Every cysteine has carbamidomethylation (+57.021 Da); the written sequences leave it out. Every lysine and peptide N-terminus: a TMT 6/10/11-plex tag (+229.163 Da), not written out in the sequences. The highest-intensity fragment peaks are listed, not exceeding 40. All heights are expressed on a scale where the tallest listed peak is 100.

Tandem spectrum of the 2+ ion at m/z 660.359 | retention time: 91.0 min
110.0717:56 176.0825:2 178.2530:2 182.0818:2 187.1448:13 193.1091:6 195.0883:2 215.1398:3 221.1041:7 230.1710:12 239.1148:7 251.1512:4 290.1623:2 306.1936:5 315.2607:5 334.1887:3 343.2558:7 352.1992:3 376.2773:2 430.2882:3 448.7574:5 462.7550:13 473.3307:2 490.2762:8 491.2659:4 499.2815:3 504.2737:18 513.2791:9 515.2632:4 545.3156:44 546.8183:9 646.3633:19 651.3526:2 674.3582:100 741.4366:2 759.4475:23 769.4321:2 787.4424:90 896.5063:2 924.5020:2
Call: ISDELHTLY
Certainty: firm
Modified residues: only the fixed ones
Chemical formula: C57[13C]4H95N12[15N]O19
Monoisotopic mass: 1318.6972 Da
Backbone bonds with an ion: 8 of 8
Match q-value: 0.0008
Protein match: Uncharacterized protein (Dhaf_2184, B8FSK7)
Location: 573-581
Organism: Desulfitobacterium hafniense
Neutral mass: 1318.703 Da
Termini: one end was not made by the enzyme
Interpreted peaks:
110.0717 56 H immonium
176.0825 2 ?
178.2530 2 ?
182.0818 2 y1
187.1448 13 int(TL-CO)
193.1091 6 ?
195.0883 2 ?
215.1398 3 int(TL)
221.1041 7 int(HT-H2O)
230.1710 12 intact tag
239.1148 7 int(HT)
251.1512 4 int(LH)
290.1623 2 ?
306.1936 5 ?
315.2607 5 a1
334.1887 3 int(LHT-H2O)
343.2558 7 b1
352.1992 3 int(LHT)
376.2773 2 ?
430.2882 3 b2
448.7574 5 ?
462.7550 13 b6++
473.3307 2 ?
490.2762 8 ?
491.2659 4 ?
499.2815 3 ?
504.2737 18 b7-H2O++
513.2791 9 b7++
515.2632 4 y4-H2O
545.3156 44 b3
546.8183 9 ?
646.3633 19 y5
651.3526 2 prec-H2O++
674.3582 100 b4
741.4366 2 ?
759.4475 23 a5
769.4321 2 b5-H2O
787.4424 90 b5
896.5063 2 a6
924.5020 2 b6

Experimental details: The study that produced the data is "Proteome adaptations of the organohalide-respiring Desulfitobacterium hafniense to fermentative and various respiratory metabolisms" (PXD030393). Source species: Desulfitobacterium hafniense DCB-2. The protein sample was treated with trypsin for digestion. Instrument and fragmentation method: Orbitrap Fusion Lumos, HCD.